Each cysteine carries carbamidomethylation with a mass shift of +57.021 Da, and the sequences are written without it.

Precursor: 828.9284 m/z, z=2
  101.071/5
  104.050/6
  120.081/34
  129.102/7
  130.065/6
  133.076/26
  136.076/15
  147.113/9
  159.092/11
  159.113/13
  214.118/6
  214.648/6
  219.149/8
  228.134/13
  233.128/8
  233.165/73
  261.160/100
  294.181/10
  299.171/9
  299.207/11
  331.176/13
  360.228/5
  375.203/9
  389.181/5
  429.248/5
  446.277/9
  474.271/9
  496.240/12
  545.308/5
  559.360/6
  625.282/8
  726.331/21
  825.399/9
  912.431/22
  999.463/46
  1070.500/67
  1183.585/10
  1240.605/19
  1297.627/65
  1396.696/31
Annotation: 147.11 = y1, 294.18 = y2, 496.24 = y4, 625.28 = y5, 726.33 = y6, 825.40 = y7, 912.43 = y8, 999.46 = y9, 1070.50 = y10, 1183.59 = y11, 1240.61 = y12, 1297.63 = y13, 1396.70 = y14, 261.16 = b2, 360.23 = b3, 474.27 = b5, 129.10 = y1-H2O, 233.17 = a2, 446.28 = a5, 214.12 = int. VGG, 228.13 = int. GGL, 299.17 = int. GGLA, 120.08 = imm(F)
Peptide call: IFVGGLASSVTESDFK (almost certain, 99%)
Formula: C75H117N17O25
Calculated mass: 1655.8407 Da
Precursor neutral mass: 1655.842 Da
Residues whose order the peaks leave open: I1-F2, S13-D14

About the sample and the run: Biological source: Nicotiana benthamiana. Conditions of this sample: material: leaf; extract: streptavidin-enriched biotinylated proteins; treatment: biotin labelling; method: Q Exactive HF, top7; pooled peak list. Digestion enzyme: trypsin. Charge deconvolution was applied to those fragments whose charge was readable.